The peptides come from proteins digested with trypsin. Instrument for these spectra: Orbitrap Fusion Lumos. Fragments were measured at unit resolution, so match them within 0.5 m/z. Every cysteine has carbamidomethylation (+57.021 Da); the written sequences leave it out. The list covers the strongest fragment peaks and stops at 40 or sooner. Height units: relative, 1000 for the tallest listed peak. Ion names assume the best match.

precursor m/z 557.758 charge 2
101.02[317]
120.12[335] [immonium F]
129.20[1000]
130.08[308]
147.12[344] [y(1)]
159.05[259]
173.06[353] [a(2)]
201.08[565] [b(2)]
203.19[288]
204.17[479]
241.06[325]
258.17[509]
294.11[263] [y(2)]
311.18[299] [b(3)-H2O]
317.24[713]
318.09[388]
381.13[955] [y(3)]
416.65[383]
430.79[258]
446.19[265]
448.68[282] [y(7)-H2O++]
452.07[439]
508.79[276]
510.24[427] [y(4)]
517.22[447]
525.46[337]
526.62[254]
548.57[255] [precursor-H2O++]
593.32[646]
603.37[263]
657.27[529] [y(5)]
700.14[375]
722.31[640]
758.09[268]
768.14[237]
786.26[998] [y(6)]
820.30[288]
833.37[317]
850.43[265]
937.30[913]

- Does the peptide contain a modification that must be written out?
  Reportable modification: yes; oxidation on M8.

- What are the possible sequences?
  ISQEFESM(+15.99)K 99%

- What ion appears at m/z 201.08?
  For m/z 201.08, the assignment is b(2): the first 2 residues (IS), charge 1+.